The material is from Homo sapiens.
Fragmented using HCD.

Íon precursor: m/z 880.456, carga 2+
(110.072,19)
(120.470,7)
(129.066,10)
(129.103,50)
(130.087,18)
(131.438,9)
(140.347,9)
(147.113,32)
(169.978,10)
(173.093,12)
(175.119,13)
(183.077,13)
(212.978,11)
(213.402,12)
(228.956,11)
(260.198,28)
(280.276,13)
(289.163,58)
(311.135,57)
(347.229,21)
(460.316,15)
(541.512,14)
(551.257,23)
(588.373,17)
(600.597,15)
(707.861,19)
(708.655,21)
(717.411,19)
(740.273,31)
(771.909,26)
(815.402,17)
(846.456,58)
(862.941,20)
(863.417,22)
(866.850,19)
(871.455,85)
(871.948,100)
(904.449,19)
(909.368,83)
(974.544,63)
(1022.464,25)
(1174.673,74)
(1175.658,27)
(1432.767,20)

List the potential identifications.
EAQQESLKEEQLSLK
Match confidence: 99%

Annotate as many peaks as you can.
[(129.103, "y1-H2O"), (130.087, "y1-NH3"), (147.113, "y1"), (173.093, "a2"), (183.077, "b2-H2O"), (260.198, "y2"), (311.135, "b3-H2O"), (347.229, "y3"), (460.316, "y4"), (588.373, "y5"), (717.411, "y6"), (771.909, "y13-NH3^2+"), (846.456, "y7"), (871.455, "prec-H2O^2+"), (871.948, "prec-NH3^2+"), (974.544, "y8"), (1174.673, "y10")]